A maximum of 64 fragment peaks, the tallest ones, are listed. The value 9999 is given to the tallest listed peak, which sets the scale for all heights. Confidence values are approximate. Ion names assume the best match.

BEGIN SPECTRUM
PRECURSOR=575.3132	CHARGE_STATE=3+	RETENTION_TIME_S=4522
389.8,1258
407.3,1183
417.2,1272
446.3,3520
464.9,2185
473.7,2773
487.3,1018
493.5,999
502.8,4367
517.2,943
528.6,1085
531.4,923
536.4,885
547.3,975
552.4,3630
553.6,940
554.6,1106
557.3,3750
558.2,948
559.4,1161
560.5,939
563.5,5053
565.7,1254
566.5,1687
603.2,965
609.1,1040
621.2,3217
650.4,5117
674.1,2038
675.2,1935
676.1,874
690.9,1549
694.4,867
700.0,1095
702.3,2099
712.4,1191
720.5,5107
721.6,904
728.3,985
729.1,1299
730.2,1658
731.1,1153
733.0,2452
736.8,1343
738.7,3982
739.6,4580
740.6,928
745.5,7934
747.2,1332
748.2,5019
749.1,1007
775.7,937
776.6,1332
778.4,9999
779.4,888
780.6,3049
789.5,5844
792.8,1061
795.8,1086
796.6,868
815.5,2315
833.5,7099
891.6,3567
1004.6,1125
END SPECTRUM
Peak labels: 407.3 -> y3 +FLK, 536.4 -> y4 +E, 650.4 -> y5 +N, 778.4 -> y6 +Q, 891.6 -> y7 +L, 446.3 -> y7 2+, 1004.6 -> y8 +I, 502.8 -> y8 2+, 552.4 -> y9 2+ +V, 609.1 -> y10 2+ +I, 745.5 -> y13 2+ +SGE, 621.2 -> b6, 720.5 -> b7 +V, 833.5 -> b8 +I, 417.2 -> b8 2+, 473.7 -> b9 2+ +L, 733.0 -> b13 2+, 789.5 -> b14 2+ +L, 815.5 -> b8-H2O, 780.6 -> b14-H2O 2+, 721.6 -> b7 isotope, 779.4 -> y6 isotope
Suggested sequence: AYSGEIVILQNEFLK
Reliability: confident, 99%
Mods: none | Molecular formula: C80H126N18O24 | Intensity explained: 53% | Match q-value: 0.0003 | Protein match: Tetracycline resistance protein Tn5397 (tetM, Q188V1) | Taxon: Clostridioides difficile | Observed mass: 1722.918 Da | Residues whose order the peaks leave open: A1-Y2, S3-E5

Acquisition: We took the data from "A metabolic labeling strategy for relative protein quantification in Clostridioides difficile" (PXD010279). Sample species: Clostridioides difficile 630. Conditions of this sample: strain: 630Δerm; material: cells; extract: cytosolic protein fraction; medium: brain heart infusion (BHI) complex medium; time: late exponential phase; internal standard: 15N-labelled cells grown on 15N-CDCM. Proteolytic enzyme: trypsin. The instrument in this experiment was LTQ Orbitrap Velos; ions were fragmented by CID. Fragment masses are of low resolution, good to about 0.5 m/z.